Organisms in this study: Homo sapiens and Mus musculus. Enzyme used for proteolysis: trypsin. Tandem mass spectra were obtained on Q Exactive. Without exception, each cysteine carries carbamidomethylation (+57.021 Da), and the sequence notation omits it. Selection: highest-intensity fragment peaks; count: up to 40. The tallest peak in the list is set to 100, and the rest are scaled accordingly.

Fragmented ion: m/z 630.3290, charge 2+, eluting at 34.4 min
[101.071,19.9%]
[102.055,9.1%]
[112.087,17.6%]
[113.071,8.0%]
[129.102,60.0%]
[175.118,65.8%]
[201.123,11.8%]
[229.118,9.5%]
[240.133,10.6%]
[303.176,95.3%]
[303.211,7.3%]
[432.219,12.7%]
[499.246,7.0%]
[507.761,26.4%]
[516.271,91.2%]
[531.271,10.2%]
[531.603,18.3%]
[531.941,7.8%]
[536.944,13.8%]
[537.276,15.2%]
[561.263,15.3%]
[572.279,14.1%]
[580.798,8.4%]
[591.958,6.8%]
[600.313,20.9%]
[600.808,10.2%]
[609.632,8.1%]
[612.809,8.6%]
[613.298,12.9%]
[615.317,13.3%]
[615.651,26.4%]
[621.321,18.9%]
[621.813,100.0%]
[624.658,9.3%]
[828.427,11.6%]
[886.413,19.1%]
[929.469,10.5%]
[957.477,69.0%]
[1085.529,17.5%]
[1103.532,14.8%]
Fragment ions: 175.118 y1 +R, 303.176 y2 +Q, 432.219 y3 +E, 561.263 y4 +E, 516.271 y7^2 +KWR, 580.798 y8^2 +E, 229.118 b2 +VE, 828.427 b6, 957.477 b7 +E, 1085.529 b8 +Q, 886.413 y6-17, 507.761 y7-17^2, 572.279 y8-17^2, 201.123 a2, 621.321 precursor-18^2, 621.813 precursor-17^2, 101.071 immonium Q, 102.055 immonium E, 112.087 immonium R-17
Sequence: VEKWREEQR, probability 0.99
Mods: none | Theoretical neutral mass: 1258.6418 Da | Precursor mass error: +1.3 ppm | Bond coverage: 6 of 8 | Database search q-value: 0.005 | Observed mass: 1258.643 Da